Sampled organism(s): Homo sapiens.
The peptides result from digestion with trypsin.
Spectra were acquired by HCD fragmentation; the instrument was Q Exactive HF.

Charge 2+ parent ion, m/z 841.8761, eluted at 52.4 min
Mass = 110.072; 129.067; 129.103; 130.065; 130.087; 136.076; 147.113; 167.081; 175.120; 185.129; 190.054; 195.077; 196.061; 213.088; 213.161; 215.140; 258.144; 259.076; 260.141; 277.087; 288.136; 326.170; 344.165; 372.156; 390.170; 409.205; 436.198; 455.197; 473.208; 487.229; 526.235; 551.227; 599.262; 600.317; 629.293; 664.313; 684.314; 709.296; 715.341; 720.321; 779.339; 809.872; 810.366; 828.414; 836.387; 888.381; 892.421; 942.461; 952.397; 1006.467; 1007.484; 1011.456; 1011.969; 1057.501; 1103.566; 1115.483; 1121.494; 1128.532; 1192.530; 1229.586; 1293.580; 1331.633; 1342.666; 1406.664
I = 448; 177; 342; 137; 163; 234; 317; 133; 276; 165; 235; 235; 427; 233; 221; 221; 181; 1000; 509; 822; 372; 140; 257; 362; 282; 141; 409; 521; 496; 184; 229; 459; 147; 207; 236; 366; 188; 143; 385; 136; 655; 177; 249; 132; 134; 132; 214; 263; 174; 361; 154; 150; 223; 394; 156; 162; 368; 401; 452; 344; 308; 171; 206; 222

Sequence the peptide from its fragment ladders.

Precursor (2+) at m/z 841.8761: neutral mass 1681.738 Da.

The y series goes from the C-terminus, and its starting value is water plus a proton (19.018):
y1 175.120: +156.102 = R
y3 436.198: +261.078 = a gap that may be M(+15.99) + N (this step gives no order)
y4 551.227: +115.029 = D
y5 664.313: +113.086 = L/I
y6 779.339: +115.026 = D
y7 892.421: +113.082 = L/I
y8 1006.467: +114.046 = N
y9 1121.494: +115.027 = D
y10 1192.530: +71.036 = A
y11 1293.580: +101.050 = T
y12 1406.664: +113.084 = L/I
Delta mass, final y ion to intact peptide (MH+): 276.08 = a gap that may be E + M(+15.99) (this step gives no order)

b ions: N-terminus first, starting mass one proton (1.007):
b2 277.087: +276.080 = a gap that may be E + M(+15.99) (this step gives no order)
b3 390.170: +113.083 = L/I

Reading, N- to C-terminus: (276.080 Da)LTADNLDLD(261.078 Da)R (unresolved stretches are given as masses). L is written for L/I.

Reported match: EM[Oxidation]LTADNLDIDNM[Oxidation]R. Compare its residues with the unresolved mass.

276.080 Da is EM[Oxidation], whose residues add up to 276.078.
261.078 Da is NM[Oxidation], whose residues add up to 261.078.
The whole peptide comes to 1681.729 Da, against 1681.738 measured.

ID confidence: 99%
Annotated peaks:
* 175.120 = y1+ +R
* 436.198 = y3+ +NM[Oxidation]
* 551.227 = y4+ +D
* 664.313 = y5+ +I
* 779.339 = y6+ +D
* 892.421 = y7+ +L
* 1006.467 = y8+ +N
* 1121.494 = y9+ +D
* 1192.530 = y10+ +A
* 1293.580 = y11+ +T
* 1406.664 = y12+ +L
* 277.087 = b2+ +EM[Oxidation]
* 390.170 = b3+ +L
* 487.229 = y4-CH4SO+
* 600.317 = y5-CH4SO+
* 715.341 = y6-CH4SO+
* 1057.501 = y9-CH4SO+
* 1128.532 = y10-CH4SO+
* 1229.586 = y11-CH4SO+
* 1342.666 = y12-CH4SO+
* 213.088 = b2-CH4SO+
* 259.076 = b2-H2O+
* 326.170 = b3-CH4SO+
* 372.156 = b3-H2O+
* 473.208 = b4-H2O+
* 809.872 = precursor-CH4SO++